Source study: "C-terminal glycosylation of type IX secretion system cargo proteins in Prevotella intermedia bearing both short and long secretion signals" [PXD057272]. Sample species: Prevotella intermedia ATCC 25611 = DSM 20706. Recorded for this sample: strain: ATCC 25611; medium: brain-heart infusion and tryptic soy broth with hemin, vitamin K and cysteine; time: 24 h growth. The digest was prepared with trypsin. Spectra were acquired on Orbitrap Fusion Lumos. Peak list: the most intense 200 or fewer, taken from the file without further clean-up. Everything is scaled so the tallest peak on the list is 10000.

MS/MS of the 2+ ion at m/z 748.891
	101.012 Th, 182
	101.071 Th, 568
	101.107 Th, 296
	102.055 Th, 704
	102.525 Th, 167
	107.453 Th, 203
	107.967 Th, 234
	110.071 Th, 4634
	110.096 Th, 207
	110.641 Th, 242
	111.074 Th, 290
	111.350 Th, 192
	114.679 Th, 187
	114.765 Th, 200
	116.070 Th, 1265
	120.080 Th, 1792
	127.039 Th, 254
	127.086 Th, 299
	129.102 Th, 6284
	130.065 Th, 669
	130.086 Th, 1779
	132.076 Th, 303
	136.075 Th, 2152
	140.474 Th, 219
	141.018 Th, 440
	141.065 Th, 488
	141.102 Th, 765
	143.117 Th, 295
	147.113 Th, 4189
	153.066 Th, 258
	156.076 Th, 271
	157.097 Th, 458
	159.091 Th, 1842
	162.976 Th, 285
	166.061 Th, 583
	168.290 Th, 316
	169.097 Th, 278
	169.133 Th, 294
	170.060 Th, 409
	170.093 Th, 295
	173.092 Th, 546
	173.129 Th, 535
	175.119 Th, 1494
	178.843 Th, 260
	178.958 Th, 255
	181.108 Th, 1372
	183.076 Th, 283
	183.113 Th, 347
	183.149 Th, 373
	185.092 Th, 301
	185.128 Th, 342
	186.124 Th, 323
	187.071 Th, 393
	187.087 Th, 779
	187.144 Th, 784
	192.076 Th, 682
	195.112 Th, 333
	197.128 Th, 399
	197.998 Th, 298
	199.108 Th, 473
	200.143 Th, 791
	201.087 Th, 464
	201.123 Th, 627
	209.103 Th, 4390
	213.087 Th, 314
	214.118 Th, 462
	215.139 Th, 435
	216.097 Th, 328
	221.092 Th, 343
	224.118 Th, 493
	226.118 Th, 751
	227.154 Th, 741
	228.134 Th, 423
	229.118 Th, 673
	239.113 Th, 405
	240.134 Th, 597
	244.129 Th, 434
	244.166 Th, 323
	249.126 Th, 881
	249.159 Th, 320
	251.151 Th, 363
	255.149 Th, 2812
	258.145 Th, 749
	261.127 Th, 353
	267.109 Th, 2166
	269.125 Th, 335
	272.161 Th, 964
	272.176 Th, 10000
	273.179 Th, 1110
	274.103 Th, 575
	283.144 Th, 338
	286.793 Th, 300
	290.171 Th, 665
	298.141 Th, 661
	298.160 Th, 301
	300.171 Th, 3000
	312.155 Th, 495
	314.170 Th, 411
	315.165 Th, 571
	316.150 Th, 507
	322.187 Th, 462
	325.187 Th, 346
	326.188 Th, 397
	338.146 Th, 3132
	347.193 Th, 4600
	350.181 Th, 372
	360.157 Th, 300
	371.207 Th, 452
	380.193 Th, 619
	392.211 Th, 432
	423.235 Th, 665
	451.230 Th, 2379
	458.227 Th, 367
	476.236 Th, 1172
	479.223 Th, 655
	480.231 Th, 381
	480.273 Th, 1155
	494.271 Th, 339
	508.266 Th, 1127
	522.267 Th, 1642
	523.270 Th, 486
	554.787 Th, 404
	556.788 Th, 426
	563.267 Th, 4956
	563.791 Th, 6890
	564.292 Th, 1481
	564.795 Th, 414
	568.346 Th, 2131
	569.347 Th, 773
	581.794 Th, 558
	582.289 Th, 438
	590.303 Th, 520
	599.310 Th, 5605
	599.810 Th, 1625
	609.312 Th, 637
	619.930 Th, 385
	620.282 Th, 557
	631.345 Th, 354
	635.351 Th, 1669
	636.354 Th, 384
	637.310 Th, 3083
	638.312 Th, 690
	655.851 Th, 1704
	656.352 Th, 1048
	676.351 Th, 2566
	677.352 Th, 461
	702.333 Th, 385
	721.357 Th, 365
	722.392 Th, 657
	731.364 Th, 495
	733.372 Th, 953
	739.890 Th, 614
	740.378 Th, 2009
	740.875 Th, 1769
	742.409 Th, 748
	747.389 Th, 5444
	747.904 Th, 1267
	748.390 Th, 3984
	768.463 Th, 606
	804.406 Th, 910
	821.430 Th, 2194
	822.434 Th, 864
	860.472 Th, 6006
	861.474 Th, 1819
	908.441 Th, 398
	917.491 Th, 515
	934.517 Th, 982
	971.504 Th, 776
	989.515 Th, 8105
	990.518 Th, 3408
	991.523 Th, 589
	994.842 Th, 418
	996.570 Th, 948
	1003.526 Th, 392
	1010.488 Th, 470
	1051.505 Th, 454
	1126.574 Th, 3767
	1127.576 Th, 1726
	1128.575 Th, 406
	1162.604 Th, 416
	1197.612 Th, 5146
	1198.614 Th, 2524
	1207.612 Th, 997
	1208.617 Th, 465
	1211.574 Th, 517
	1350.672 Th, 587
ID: WIAHEIAISEGE[Methyl]K (0.90)
Modifications: methylation on E12
Formula: C68H105N17O21
Theoretical neutral mass: 1495.7671 Da
Explained intensity: 66%
Bonds covered: 11 of 12
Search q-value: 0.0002
Observed mass: 1495.767 Da
Fragment assignments:
mz,ion
101.11,Imm-K
102.06,Imm-E
110.07,Imm-H
111.07,Imm-H iso1
129.10,y1-H2O
130.09,y1-NH3
147.11,y1
159.09,Imm-W
173.09,int(GE[Methyl]-CO)
173.13,int(IS-CO)
181.11,int(AH-CO)
183.08,int(GE[Methyl]-H2O)
183.11,int(IS-H2O)
185.13,int(IA)
187.07,int(EG)
201.09,int(GE[Methyl])
201.12,int(IS)
209.10,int(AH)
239.11,int(HE-CO)
267.11,int(HE)
272.16,y2-H2O
272.18,a2
273.18,a2 iso1
274.10,int(SEG)
290.17,y2
300.17,b2
314.17,int(EIA)
322.19,int(IAH)
338.15,int(AHE)
347.19,y3
371.21,b3
380.19,int(HEI)
451.23,int(IAHE)
458.23,y4-H2O
476.24,y4
480.27,a4
508.27,b4
554.79,y10-H2O++
563.27,y5
563.79,y10++
564.29,y10++ iso1
564.80,y10++ iso2
590.30,y11-H2O++
599.31,y11++
599.81,y11++ iso1
609.31,a5
637.31,b5
638.31,b5 iso1
655.85,y12++
656.35,y12++ iso1
676.35,y6
677.35,y6 iso1
739.89,prec-H2O++
740.38,prec-NH3++
740.88,prec-NH3++ iso1
821.43,b7
822.43,b7 iso1
860.47,y8
861.47,y8 iso1
934.52,b8
971.50,y9-H2O
989.52,y9
990.52,y9 iso1
991.52,y9 iso2
1126.57,y10
1127.58,y10 iso1
1128.58,y10 iso2
1197.61,y11
1198.61,y11 iso1
1207.61,b11
1208.62,b11 iso1
1350.67,b12